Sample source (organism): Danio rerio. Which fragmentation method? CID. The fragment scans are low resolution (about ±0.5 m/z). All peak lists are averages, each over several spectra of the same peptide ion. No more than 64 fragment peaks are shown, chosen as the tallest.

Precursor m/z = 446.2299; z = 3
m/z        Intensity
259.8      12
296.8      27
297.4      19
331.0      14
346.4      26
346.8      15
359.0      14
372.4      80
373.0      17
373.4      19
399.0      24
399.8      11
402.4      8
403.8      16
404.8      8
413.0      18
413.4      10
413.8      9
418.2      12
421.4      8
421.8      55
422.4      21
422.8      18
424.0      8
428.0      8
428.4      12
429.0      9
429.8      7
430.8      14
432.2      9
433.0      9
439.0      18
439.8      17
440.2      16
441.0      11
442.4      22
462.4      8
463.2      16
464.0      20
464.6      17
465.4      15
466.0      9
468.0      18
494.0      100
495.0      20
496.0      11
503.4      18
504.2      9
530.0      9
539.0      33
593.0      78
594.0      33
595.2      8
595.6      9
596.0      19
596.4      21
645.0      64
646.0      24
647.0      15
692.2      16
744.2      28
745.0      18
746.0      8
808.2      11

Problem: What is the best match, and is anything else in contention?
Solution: VM(+15.99)C(+57.02)WVQSIGLK (prob. 0.85)

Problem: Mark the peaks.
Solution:
mz,ion
372.4,y7²⁺
539.0,b9²⁺
593.0,b4
594.0,b4 isotope
595.6,b10²⁺
645.0,y6
646.0,y6 isotope
692.2,b5
744.2,y7

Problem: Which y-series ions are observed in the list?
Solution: y6 and y7.

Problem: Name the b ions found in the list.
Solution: b4, b5, b9 and b10.

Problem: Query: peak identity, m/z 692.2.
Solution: The signal at m/z 692.2 corresponds to b5, namely the first 5 residues (VMCWV), charge 1+.